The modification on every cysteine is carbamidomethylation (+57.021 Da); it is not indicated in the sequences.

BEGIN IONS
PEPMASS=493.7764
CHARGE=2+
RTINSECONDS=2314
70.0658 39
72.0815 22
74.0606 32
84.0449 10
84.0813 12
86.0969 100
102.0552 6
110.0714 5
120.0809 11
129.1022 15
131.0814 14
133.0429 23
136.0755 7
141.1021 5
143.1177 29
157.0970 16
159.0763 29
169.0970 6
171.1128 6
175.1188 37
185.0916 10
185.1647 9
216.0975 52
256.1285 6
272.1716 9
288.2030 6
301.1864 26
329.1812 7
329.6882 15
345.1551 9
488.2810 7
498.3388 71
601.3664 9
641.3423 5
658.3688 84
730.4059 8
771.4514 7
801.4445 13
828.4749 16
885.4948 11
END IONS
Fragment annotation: imm(L/I) at 86.10 | y5 at 658.37 | y4 at 498.34 | b3 at 216.10 | imm(P) at 70.07 | y1 at 175.12 | a1 at 74.06 | int GI-CO at 143.12 | b2 at 159.08 | a4 at 301.19 | imm(C(cam)) at 133.04 | y7 at 828.47 | y5^2 at 329.69 | a2 at 131.08 | y8 at 885.49 | y6 at 771.45 | b4 at 329.18 | y2 at 288.20 | int GI at 171.11 | y5-NH3 at 641.34
Assignment: TGGICPIIR
Conf.: 99%
Alternatives: none close
PTMs: only the fixed ones | Molecular formula: C42H75N13O12S | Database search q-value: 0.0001 | Order taken from the database: P6-I7

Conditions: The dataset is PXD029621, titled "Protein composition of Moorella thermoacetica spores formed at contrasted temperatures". The analysed material came from Moorella thermoacetica ATCC 39073. The sample was digested using trypsin. Precursors were fragmented using HCD; instrument: Exactive Plus.